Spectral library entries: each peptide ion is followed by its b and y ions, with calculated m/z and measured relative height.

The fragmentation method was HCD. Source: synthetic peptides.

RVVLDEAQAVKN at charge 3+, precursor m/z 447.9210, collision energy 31
133.061 19 y(1)
256.177 4 b(2)
261.156 43 y(2)
280.164 3 y(5)^2+
292.182 2 b(5)^2+
315.682 2 y(6)^2+
355.245 41 b(3)
356.703 6 b(6)^2+
360.224 21 y(3)
392.222 7 b(7)^2+
431.261 38 y(4)
468.329 31 b(4)
491.769 1 b(9)^2+
541.304 9 b(10)^2+
559.320 18 y(5)
583.356 78 b(5)
630.357 14 y(6)
712.399 100 b(6)
759.400 2 y(7)
783.436 25 b(7)
874.427 2 y(8)
911.495 5 b(8)
982.532 4 b(9)

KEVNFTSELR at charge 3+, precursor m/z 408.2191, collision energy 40
175.119 82 y(1)
258.145 9 b(2)
288.203 92 y(2)
357.213 17 b(3)
360.190 3 b(6)^2+
417.246 21 y(3)
471.256 13 b(4)
504.278 100 y(4)
605.325 23 y(5)
618.325 5 b(5)

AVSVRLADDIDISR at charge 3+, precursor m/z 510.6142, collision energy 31
171.113 9 b(2)
175.119 4 y(1)
262.151 2 y(2)
375.235 10 y(3)
490.262 16 y(4)
587.315 2 y(10)^2+
603.346 5 y(5)
636.849 5 y(11)^2+
680.365 100 y(12)^2+
718.373 4 y(6)
729.899 4 y(13)^2+
833.400 2 y(7)
927.489 5 b(9)

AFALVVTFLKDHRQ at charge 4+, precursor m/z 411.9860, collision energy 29
147.076 6 y(1)
219.113 45 b(2)
290.150 50 b(3)
303.178 5 y(2)
342.183 13 y(5)^2+
398.725 44 y(6)^2+
403.234 26 b(4)
440.236 85 y(3)
472.259 47 y(7)^2+
502.302 11 b(5)
522.783 100 y(8)^2+
555.263 40 y(4)
572.317 72 y(9)^2+
621.851 63 y(10)^2+
678.393 16 y(11)^2+
683.358 40 y(5)
713.912 7 y(12)^2+
796.442 24 y(6)
943.511 12 y(7)
1044.558 10 y(8)